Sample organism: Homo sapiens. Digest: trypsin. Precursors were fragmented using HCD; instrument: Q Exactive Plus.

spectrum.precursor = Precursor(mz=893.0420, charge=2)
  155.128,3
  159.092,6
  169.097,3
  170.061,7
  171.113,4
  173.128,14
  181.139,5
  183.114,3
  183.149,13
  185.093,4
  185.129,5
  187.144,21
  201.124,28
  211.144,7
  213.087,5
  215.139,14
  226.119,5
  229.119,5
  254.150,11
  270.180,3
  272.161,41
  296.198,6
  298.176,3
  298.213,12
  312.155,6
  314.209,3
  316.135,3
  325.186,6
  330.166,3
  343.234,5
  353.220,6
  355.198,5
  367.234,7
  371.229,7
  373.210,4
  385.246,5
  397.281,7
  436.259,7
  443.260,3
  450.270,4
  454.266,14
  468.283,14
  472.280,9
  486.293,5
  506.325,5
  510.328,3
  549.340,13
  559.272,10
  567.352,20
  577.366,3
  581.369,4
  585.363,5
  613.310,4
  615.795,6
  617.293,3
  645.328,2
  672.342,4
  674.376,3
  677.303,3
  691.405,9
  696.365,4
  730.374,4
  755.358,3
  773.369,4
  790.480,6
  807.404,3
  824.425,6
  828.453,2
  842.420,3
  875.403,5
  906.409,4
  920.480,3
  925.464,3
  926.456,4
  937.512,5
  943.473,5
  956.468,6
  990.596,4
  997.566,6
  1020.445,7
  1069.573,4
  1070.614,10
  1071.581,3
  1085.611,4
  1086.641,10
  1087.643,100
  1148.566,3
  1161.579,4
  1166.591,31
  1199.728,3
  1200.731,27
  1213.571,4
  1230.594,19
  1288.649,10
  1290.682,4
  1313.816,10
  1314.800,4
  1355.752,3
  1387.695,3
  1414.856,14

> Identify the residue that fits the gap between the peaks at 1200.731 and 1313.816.
Observed difference: 113.085. Matching residue: leucine or isoleucine (L/I). Residue mass: 113.084.

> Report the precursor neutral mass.
Computed: 1784.069 Da. Method: (m/z − 1.00728) × 2.

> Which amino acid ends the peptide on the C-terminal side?
Lysine (K).

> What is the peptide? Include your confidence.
{"TVAVTIIPSIVNANQIK(+4.03)": "99%"}

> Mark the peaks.
171.11 internal VA, 173.13 a2, 183.11 b2-H2O, 183.15 internal IP-CO, 185.09 internal PS, 187.14 internal TI-CO, 201.12 b2, 211.14 internal IP, 215.14 internal TI, 254.15 b3-H2O, 270.18 internal VAV, 272.16 b3, 296.20 internal VTI-H2O, 298.18 internal IPS, 314.21 internal VTI, 343.23 a4, 353.22 b4-H2O, 371.23 b4, 385.25 internal AVTI, 454.27 b5-H2O, 472.28 b5, 506.33 y4, 567.35 b6-H2O, 577.37 y5, 585.36 b6, 674.38 y6-NH3, 691.41 y6, 790.48 y7, 990.60 y9, 1070.61 y10-NH3, 1087.64 y10, 1200.73 y11, 1313.82 y12, 1414.86 y13

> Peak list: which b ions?
b2, b3, b4, b5 and b6.